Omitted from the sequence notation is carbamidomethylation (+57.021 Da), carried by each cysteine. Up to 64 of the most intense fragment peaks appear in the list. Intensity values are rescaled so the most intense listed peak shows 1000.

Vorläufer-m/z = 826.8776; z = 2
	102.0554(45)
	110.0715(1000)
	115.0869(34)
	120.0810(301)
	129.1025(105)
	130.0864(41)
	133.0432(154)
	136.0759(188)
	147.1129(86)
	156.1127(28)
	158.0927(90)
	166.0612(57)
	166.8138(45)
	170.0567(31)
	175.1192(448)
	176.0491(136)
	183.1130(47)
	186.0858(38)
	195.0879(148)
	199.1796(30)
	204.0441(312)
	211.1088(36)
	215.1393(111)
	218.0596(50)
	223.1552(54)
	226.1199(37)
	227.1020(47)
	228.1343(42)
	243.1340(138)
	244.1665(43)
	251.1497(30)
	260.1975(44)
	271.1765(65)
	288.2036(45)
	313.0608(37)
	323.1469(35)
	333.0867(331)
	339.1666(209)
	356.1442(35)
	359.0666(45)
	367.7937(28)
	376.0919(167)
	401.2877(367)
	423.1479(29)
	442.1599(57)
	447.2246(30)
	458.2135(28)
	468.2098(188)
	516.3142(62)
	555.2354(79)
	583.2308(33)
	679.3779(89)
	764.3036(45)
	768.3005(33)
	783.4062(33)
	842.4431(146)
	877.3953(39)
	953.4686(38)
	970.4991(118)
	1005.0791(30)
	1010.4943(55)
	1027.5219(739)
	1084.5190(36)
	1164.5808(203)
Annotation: 110.0715 -> immonium H, 133.0432 -> immonium C(cam), 136.0759 -> immonium Y, 158.0927 -> y1-NH3, 175.1192 -> y1, 176.0491 -> a1, 186.0858 -> int(GQ), 195.0879 -> int(HG), 204.0441 -> b1, 223.1552 -> int(IH-CO), 251.1497 -> int(IH), 271.1765 -> y2-NH3, 288.2036 -> y2, 323.1469 -> int(HGQ), 376.0919 -> b3, 401.2877 -> y3, 442.1599 -> int(YYD), 516.3142 -> y4, 679.3779 -> y5, 842.4431 -> y6, 953.4686 -> y7-NH3, 970.4991 -> y7, 1010.4943 -> y8-NH3, 1027.5219 -> y8, 1164.5808 -> y9
Candidates, best first:
- [+43.0058]-CGDIHGQYYDLLR (confidence 99%)
Mods: carbamylation on the N-terminus
Chemical formula: C71H105N21O23S
Theoretical neutral mass: 1651.7413 Da
Precursor error: -0.4 ppm
Matched intensity: 64%
Bond coverage: 11 of 12

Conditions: This sample is of Homo sapiens origin. Sample details: clinical group: histologically normal; time: adult; material: monocytes; extract: basic reversed-phase peptide fractionation; method: basic reversed-phase fractionation, LTQ Orbitrap Velos; fraction: 07. Fragmentation technique: HCD.